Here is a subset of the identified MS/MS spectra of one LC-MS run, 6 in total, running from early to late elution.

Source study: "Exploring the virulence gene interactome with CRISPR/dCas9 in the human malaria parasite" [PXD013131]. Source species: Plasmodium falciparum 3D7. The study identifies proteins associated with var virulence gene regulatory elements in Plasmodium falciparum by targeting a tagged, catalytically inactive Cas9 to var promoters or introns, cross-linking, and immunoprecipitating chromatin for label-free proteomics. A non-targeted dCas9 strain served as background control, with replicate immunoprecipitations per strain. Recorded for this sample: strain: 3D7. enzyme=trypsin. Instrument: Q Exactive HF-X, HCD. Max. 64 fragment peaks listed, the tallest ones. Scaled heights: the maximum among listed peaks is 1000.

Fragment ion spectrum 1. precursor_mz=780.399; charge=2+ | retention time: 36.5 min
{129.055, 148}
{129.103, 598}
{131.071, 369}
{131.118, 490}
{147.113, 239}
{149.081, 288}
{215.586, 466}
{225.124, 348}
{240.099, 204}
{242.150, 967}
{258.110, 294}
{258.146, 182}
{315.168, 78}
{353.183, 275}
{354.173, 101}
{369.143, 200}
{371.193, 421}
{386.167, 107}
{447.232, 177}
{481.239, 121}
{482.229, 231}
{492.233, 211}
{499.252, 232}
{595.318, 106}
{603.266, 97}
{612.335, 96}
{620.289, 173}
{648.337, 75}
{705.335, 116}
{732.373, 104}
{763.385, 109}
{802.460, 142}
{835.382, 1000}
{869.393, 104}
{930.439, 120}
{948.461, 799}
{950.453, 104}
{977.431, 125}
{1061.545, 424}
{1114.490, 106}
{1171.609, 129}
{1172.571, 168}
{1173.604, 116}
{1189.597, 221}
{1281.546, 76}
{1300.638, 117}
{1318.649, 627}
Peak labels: 835.382 [y7], 242.150 [b2], 948.461 [y8], 1318.649 [y11], 129.103 [y1-H2O], 1061.545 [y9], 371.193 [b3], 225.124 [b2-NH3], 258.110 [QE internal], 353.183 [b3-H2O], 147.113 [y1], 499.252 [b4], 482.229 [b4-NH3], 1189.597 [y10], 492.233 [y4], 240.099 [QE-H2O internal], 258.146 [y2-H2O], 620.289 [y5], 1172.571 [y10-NH3], 1171.609 [y10-H2O], 481.239 [b4-H2O], 1300.638 [y11-H2O], 386.167 [QEQ internal], 603.266 [y5-NH3], 612.335 [b5]
Peptide call: IQEQLISQQSEEK
Probability correct: 99%
PTMs: none
Elemental formula: C65H110N18O26
From protein: Exportin-7, putative (PF3D7_0910100, C0H530)
Species: Plasmodium falciparum

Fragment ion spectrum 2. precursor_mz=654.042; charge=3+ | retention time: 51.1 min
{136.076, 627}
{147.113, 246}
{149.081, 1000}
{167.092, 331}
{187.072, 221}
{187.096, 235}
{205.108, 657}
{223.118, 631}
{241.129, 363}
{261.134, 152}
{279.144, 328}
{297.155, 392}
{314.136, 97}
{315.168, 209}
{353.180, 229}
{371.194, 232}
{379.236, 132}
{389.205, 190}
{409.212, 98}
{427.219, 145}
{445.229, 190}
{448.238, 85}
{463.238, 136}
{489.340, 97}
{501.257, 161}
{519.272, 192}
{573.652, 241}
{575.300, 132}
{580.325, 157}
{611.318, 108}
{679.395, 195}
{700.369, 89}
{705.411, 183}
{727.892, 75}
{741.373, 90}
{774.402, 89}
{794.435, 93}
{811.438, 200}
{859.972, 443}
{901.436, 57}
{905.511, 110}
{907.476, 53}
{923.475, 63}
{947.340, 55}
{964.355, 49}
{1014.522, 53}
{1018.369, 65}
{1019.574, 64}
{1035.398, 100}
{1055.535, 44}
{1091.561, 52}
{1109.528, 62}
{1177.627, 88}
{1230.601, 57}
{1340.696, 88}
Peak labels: 136.076 [imm(Y)], 859.972 [y16++], 297.155 [NSL-H2O internal], 147.113 [y1], 573.652 [y16+++], 315.168 [NSL internal], 811.438 [y15++], 705.411 [y6], 580.325 [y11-H2O++], 379.236 [LPPA internal], 489.340 [y4], 1177.627 [y11], 1340.696 [y12], 727.892 [b14-NH3++], 1019.574 [y9]
Peptide call: KLPPALYGTNSLTDKLTK
Probability correct: 90%
PTMs: none
Elemental formula: C89H150N22O27
From protein: Dynamin-like protein (PF3D7_1145400, Q8IHR4)
Species: Plasmodium falciparum

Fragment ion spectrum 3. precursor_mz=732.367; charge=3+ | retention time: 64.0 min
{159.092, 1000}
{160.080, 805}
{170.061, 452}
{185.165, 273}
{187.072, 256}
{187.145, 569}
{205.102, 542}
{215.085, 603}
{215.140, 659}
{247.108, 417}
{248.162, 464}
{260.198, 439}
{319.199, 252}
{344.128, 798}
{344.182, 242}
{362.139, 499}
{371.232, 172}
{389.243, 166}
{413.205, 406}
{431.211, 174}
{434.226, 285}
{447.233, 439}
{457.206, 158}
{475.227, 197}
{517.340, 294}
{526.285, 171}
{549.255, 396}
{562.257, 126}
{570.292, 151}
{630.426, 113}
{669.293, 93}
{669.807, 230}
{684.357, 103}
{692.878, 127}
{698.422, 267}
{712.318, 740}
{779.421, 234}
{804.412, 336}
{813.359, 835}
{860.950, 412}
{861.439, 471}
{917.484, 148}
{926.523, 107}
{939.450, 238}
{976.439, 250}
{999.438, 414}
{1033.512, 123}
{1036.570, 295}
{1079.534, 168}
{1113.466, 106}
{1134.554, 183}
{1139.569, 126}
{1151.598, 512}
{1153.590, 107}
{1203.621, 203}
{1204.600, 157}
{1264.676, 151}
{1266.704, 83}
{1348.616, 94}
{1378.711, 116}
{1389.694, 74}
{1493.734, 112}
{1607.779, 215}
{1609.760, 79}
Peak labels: 344.128 [b3-H2O], 215.085 [b2-H2O], 205.102 [a2], 1151.598 [y9], 362.139 [b3], 260.198 [y2], 860.950 [y14++], 804.412 [y13++], 1036.570 [y8], 517.340 [y4], 344.182 [TEI internal], 1607.779 [y13], 475.227 [b4], 1134.554 [y9-NH3], 371.232 [y3-H2O], 389.243 [y3], 457.206 [b4-H2O], 1264.676 [y10], 570.292 [b5-H2O], 917.484 [y15++], 1378.711 [y11], 630.426 [y5], 1493.734 [y12]
Peptide call: MTEIINDNLDYNEIKEIK
Probability correct: 99%
PTMs: none
Elemental formula: C95H155N23O34S

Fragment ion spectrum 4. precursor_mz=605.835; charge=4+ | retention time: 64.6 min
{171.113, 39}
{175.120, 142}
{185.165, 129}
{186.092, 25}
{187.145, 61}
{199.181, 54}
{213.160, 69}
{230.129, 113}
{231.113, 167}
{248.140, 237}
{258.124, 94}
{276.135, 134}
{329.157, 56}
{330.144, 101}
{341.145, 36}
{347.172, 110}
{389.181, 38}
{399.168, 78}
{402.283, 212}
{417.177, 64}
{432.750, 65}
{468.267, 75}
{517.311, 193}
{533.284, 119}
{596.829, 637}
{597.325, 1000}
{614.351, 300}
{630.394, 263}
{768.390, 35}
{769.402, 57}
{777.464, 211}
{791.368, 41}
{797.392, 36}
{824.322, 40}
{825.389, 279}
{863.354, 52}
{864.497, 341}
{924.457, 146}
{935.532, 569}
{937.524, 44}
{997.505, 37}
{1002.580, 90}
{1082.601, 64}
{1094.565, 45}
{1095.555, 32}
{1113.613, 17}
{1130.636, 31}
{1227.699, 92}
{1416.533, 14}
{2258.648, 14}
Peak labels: 597.325 [b10++], 614.351 [y11++], 825.389 [b6], 924.457 [b7], 533.284 [b4], 1227.699 [y11], 1002.580 [y9], 1094.565 [b9], 341.145 [PQD internal], 797.392 [a6], 1130.636 [y10], 1113.613 [y10-NH3]
Peptide call: RVNYYEVLGVPQDADLTVIKK
Probability correct: 90%
PTMs: none
Elemental formula: C110H178N28O33
From protein: Heat shock protein DNAJ homologue Pfj4 (PF3D7_1211400, Q7KQK3)
Species: Plasmodium falciparum

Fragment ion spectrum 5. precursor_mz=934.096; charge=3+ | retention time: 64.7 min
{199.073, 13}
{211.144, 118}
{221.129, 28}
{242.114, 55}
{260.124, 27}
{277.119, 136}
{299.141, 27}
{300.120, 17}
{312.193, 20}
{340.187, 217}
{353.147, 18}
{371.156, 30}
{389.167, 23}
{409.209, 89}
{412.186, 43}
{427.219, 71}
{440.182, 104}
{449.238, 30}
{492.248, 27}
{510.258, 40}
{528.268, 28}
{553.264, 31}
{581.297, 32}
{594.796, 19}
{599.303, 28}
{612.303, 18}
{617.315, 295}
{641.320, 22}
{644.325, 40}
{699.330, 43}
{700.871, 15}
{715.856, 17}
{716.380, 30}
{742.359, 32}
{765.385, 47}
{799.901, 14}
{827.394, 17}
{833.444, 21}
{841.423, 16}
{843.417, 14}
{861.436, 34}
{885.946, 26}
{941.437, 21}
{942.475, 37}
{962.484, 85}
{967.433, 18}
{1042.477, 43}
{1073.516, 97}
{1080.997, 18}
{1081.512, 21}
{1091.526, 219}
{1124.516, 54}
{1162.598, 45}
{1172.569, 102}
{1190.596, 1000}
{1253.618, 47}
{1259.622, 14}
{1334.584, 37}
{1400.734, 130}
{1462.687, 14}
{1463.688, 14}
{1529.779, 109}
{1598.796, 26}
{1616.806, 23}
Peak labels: 277.119 [b2], 440.182 [b3], 1124.516 [y19++], 1042.477 [y9], 412.186 [a3], 699.330 [y6], 1334.584 [y11], 553.264 [b4], 449.238 [y4], 941.437 [y8], 967.433 [y16++], 612.303 [y5], 1080.997 [y18++], 827.394 [y7], 1463.688 [y12 isotope], 1462.687 [y12]
Peptide call: [Acetyl]-AYYLSNLNNNEKYETNQSYNSTK
Probability correct: 99%
PTMs: acetylation on the N-terminus
Elemental formula: C121H178N32O45
From protein: Ras-related protein Rab-5C (PF3D7_0106800, Q8I274)
Species: Plasmodium falciparum

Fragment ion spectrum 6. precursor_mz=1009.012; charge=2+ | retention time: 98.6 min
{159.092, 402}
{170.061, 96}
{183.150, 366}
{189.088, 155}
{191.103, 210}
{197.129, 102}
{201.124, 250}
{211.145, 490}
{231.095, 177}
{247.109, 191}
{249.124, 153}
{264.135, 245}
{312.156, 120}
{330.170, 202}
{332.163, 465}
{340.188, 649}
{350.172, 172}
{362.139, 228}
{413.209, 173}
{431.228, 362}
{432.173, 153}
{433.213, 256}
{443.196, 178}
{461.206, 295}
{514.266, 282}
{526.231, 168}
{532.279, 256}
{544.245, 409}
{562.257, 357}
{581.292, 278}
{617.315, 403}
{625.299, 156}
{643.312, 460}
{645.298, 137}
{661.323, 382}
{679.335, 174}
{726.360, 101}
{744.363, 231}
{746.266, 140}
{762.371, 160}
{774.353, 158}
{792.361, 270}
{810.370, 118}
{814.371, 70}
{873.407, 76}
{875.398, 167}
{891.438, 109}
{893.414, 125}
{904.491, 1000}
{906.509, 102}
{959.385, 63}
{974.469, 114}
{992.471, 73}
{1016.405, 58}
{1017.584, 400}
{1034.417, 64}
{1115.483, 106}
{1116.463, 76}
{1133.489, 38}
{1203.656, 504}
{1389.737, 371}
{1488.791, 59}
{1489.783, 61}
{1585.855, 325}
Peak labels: 904.491 [y7], 1203.656 [y9], 159.092 [imm(W)], 1017.584 [y8], 1389.737 [y10], 1585.855 [y12], 189.088 [b2], 432.173 [b4], 814.371 [b7], 1489.783 [y11 isotope], 1488.791 [y11]
Peptide call: TSNEPVWWLPIINEYR
Probability correct: 90%
PTMs: none
Elemental formula: C95H137N23O26
From protein: Leucine aminopeptidase (LAP, Q8IL11)
Species: Plasmodium falciparum